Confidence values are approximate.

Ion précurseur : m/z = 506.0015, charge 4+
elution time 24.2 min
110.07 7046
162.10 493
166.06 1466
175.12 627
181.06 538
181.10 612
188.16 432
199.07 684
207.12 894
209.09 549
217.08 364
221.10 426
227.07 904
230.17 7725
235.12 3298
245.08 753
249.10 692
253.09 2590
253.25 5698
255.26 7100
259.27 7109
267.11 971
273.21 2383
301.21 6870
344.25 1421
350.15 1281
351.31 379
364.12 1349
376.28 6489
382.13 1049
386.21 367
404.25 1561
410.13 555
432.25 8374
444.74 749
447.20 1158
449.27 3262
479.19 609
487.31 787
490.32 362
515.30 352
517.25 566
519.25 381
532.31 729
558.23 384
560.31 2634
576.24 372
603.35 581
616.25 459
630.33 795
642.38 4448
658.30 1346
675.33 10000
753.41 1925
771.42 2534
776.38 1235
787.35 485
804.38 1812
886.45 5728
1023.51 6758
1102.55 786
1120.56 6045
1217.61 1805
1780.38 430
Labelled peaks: y1 +K[+229.1629] 376.28, y3 +HE 642.38, y4 +E 771.42, y4(2+) 386.21, y5 +D 886.45, y6 +H 1023.51, y7 +P 1120.56, y8 +P 1217.61, b1 +[+229.1629]-A 301.21, b2 +M 432.25, b3 +Q 560.31, b4 +D 675.33, b5 +E 804.38, y2-H2O 487.31, y4-H2O 753.41, y7-H2O 1102.55, b4-NH3 658.30, b5-NH3 787.35, a1 273.21, a2 404.25, a3 532.31, a5 776.38, internal-PH-CO 207.12, internal-DE-CO 217.08, internal-DE-H2O 227.07, internal-PH 235.12, internal-DE 245.08, internal-EH-H2O 249.10, internal-HD 253.09, internal-EH 267.11, internal-PHD 350.15, internal-HDE-H2O 364.12, internal-HDE 382.13, internal-PPHD 447.20, internal-PHDE 479.19, internal-PPHDE 576.24, internal-PHDEH 616.25, H immonium 110.07, intact tag 230.17
Possible sequences:
1. [+229.1629]-AMQDEPPHDEHEK[+229.1629] - 99%
Modifications: a TMT 6/10/11-plex tag on the N-terminus and a TMT 6/10/11-plex tag on K13
Molecular formula: C80[13C]8H135N21[15N]2O29S
Intensity explained: 75%
Backbone bonds with an ion: 11 of 12
Source protein: Low-temperature-induced 65 kDa protein (KIW84_012911, A0A9D5BIT4)
Protein's organism: Pisum sativum
Precursor neutral mass: 2019.977 Da
Residues whose order the peaks leave open: H11-E12

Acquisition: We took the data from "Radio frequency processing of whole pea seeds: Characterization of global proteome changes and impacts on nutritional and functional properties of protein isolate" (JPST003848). The sample was sourced from Lathyrus oleraceus subsp. oleraceus. Sample conditions: material: seed protein isolate. Peptides were generated by digestion with trypsin. The instrument was Q Exactive.